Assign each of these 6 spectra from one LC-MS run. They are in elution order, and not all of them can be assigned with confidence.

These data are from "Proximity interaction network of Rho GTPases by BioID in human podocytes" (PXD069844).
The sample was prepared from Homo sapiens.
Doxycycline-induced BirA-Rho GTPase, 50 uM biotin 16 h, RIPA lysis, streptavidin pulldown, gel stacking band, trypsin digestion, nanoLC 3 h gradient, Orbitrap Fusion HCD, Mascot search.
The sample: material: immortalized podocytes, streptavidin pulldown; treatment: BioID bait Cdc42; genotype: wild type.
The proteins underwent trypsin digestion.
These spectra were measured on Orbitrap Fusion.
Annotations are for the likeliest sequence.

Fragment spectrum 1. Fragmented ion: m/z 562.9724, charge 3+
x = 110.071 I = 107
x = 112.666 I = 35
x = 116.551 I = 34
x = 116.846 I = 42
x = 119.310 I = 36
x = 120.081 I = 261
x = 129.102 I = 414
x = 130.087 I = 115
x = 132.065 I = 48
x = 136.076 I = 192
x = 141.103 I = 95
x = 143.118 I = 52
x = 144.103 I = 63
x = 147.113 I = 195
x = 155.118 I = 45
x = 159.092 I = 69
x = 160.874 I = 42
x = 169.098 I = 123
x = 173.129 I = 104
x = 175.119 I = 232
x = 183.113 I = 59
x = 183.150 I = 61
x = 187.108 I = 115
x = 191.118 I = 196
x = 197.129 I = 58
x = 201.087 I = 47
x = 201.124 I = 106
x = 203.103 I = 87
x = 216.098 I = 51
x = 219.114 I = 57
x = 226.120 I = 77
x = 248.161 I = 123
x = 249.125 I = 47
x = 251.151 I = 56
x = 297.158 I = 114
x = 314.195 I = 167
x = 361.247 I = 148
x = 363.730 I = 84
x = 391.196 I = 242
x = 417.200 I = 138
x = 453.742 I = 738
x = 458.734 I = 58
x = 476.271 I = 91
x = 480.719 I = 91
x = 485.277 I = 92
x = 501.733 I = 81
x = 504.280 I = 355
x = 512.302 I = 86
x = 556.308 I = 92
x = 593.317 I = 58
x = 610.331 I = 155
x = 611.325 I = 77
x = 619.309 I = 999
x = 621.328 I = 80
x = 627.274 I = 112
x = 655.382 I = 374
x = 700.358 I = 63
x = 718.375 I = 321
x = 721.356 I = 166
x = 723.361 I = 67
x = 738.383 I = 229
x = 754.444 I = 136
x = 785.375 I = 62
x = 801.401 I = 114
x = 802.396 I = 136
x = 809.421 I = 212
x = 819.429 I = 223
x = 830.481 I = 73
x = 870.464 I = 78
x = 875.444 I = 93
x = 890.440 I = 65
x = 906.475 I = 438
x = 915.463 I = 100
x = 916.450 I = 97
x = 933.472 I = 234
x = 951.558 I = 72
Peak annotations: y5 at 619.309 | b6 at 655.382 | y4 at 504.280 | y6 at 718.375 | y3 at 391.196 | y8 at 933.472 | y1 at 175.119 | y7 at 819.429 | b7 at 754.444 | y7-NH3 at 802.396 | y7-H2O at 801.401 | y8-H2O at 915.463 | y8-NH3 at 916.450 | b4 at 485.277 | b5 at 556.308 | b9-H2O²⁺ at 476.271 | y6-H2O at 700.358 | y11-NH3²⁺ at 593.317
Rank 1: KK(+27.99)AEAVVNTVDISER
Confidence in the match: 70%
Also possible: K(+27.99)KAEAVVNTVDISER, probability 10%; (+27.99)-KKAEAVVNTVDISER, probability 5%
The peaks do not settle the modification site.
Protein's organism: Homo sapiens

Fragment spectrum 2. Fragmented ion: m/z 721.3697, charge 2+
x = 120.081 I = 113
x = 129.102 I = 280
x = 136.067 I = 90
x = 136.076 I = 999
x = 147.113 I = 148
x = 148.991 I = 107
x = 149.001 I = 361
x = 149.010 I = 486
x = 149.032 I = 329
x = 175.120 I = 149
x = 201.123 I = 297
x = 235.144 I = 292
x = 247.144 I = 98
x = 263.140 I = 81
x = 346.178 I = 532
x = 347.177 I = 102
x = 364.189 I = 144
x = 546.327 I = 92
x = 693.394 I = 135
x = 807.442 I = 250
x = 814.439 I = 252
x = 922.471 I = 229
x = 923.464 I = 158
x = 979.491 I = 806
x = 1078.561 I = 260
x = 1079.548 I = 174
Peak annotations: Y immonium at 136.076 | y10 at 979.491 | b3-H2O at 346.178 | b2 at 201.123 | internal-YV-CO at 235.144 | y1-H2O at 129.102 | y11 at 1078.561 | y8 at 807.442 | y9 at 922.471 | y1 at 147.113 | b3 at 364.189 | y7 at 693.394 | F immonium at 120.081 | y6 at 546.327 | internal-YV at 263.140
Rank 1: LSYVGN(+0.98)NFGTGALK
Confidence in the match: 90%
Also possible: LSYVGNN(+0.98)FGTGALK, probability 5%
The peaks do not settle the modification site.
Protein's organism: Homo sapiens | Order taken from the database: L1-S2, G9-L13

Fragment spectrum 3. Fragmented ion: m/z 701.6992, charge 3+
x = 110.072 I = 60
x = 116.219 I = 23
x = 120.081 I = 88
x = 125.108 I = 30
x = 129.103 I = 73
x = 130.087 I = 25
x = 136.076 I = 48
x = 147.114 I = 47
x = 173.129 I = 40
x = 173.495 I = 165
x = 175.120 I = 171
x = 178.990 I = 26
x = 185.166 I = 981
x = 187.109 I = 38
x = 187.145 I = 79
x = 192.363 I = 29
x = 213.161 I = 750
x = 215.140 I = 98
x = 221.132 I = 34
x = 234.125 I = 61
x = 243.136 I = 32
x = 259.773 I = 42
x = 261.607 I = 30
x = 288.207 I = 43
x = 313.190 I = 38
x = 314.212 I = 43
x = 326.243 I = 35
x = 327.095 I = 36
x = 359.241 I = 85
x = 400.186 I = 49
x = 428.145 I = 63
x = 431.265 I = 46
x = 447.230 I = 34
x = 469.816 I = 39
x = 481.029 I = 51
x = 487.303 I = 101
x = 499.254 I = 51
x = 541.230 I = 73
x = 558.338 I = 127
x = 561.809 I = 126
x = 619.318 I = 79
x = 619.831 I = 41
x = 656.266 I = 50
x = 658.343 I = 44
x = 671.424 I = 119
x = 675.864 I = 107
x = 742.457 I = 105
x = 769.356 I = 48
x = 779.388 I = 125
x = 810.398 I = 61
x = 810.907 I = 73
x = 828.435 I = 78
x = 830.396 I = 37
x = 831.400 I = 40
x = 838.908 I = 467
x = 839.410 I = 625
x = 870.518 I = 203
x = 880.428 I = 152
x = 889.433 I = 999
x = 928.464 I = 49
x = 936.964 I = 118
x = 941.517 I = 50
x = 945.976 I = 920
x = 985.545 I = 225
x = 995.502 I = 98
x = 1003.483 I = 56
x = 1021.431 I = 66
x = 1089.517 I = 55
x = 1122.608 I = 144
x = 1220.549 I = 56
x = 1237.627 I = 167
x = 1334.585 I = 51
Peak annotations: y17²⁺ at 889.433 | a2 at 185.166 | y18²⁺ at 945.976 | b2 at 213.161 | y16²⁺+i at 839.410 | y16²⁺ at 838.908 | y9 at 985.545 | y8 at 870.518 | y1 at 175.120 | y11 at 1237.627 | y17-H2O²⁺ at 880.428 | y10 at 1122.608 | y5 at 558.338 | y10²⁺ at 561.809 | y6 at 671.424 | y18-H2O²⁺ at 936.964 | y12²⁺ at 675.864 | y7 at 742.457 | y4 at 487.303 | y19²⁺ at 995.502 | internal-IT at 215.140 | y3 at 359.241 | y11²⁺ at 619.318 | internal-IT-CO at 187.145 | y15²⁺+i at 810.907 | y15²⁺ at 810.398 | H immonium at 110.072 | y2 at 288.207 | internal-QAL at 313.190 | y16-NH3²⁺ at 830.396 | internal-GD(-18.01)GD at 327.095 | b3 at 326.243
Rank 1: IVITGD(-18.01)GDIDHDQALAQAIR
Confidence in the match: 45%
Also possible: IVITGDGD(-18.01)IDHDQALAQAIR, probability 45%
The peaks do not settle the modification site.
Protein's organism: Homo sapiens

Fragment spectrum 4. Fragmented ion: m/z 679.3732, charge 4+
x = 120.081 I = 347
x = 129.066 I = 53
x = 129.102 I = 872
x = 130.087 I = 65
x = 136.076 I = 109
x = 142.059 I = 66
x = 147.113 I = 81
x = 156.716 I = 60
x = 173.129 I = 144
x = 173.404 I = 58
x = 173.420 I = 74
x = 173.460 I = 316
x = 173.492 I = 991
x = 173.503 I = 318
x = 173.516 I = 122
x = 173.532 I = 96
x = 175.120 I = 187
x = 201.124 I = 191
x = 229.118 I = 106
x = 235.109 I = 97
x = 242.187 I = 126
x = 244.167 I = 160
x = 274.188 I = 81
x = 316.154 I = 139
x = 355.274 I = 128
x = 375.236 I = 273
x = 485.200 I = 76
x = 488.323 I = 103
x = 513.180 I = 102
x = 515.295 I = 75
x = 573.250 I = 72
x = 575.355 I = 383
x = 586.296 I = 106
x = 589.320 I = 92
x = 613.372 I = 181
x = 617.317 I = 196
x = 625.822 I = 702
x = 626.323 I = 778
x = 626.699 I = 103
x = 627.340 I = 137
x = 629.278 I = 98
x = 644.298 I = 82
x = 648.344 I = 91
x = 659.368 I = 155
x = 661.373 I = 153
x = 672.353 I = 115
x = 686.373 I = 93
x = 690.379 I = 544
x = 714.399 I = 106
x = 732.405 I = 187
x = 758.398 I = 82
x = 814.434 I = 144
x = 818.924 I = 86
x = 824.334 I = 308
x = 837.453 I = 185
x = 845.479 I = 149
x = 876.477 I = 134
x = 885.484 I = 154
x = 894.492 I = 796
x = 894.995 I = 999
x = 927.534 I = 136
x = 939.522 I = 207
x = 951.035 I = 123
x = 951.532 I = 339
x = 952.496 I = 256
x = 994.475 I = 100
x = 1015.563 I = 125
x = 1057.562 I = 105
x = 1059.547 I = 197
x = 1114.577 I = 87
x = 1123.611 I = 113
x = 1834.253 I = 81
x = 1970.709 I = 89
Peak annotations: y15²⁺+i at 894.995 | y15²⁺ at 894.492 | y6 at 690.379 | y5 at 575.355 | F immonium at 120.081 | y3 at 375.236 | b16²⁺ at 939.522 | y1 at 175.120 | y7 at 837.453 | y15-H2O²⁺ at 885.484 | b7 at 814.434 | internal-LDS at 316.154 | b3 at 355.274 | b2 at 242.187 | y16²⁺ at 951.035 | y4 at 488.323 | b6 at 686.373 | y19-NH3²⁺ at 1114.577 | y2 at 274.188
Rank 1: LKLDSEQLPLRPK(+58.01)SVDFDSLTVR
Confidence in the match: 65%

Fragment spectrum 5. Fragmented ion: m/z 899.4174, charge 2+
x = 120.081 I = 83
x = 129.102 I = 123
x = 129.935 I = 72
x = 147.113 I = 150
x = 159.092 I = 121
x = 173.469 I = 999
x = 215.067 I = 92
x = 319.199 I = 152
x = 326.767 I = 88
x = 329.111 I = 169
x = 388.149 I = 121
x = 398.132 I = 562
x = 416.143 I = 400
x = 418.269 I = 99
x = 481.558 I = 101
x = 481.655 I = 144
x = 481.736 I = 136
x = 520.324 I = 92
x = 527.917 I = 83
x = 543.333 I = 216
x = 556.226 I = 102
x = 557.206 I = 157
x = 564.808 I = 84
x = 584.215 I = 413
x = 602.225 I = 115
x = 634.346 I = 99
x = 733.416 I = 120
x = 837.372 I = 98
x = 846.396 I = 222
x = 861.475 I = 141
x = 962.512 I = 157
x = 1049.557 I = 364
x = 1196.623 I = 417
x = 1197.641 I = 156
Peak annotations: b4-H2O at 398.132 | y11 at 1196.623 | b5-H2O at 584.215 | b4 at 416.143 | y10 at 1049.557 | b3 at 329.111 | y9 at 962.512 | y3 at 319.199 | y1 at 147.113 | y8 at 861.475 | y1-H2O at 129.102 | a4 at 388.149 | W immonium at 159.092 | y7 at 733.416 | b5 at 602.225 | y4 at 418.269 | y6 at 634.346 | b2 at 215.067 | F immonium at 120.081
Rank 1: (+27.99)-GENSWFSTQVDTVATK
Confidence in the match: 90%
Protein's organism: Homo sapiens | Order taken from the database: G1-E2, D11-T12, A14-T15

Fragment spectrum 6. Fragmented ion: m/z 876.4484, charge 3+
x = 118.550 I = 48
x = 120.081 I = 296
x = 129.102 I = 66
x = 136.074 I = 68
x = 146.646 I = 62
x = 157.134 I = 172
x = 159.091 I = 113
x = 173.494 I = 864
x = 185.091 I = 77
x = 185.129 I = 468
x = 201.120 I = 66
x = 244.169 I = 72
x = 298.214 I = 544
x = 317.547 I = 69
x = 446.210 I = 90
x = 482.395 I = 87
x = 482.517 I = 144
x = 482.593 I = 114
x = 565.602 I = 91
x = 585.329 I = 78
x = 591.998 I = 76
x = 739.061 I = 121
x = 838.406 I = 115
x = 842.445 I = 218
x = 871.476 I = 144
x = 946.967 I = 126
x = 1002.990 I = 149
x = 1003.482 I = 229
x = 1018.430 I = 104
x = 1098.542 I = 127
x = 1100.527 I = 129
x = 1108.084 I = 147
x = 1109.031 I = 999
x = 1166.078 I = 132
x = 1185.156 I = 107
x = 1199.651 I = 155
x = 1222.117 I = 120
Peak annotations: y20²⁺ at 1109.031 | b3 at 298.214 | b2 at 185.129 | F immonium at 120.081 | y8 at 842.445 | a2 at 157.134 | y11 at 1199.651 | y18²⁺ at 1002.990 | y20-NH3²⁺ at 1100.527 | y22²⁺ at 1222.117 | y15²⁺ at 838.406 | internal-SP at 185.091
Rank 1: AILLPDLSEPNNEPLFSPASEVPR with a sodium ion in place of a proton (+21.982 Da); the site is not settled
Confidence in the match: 40%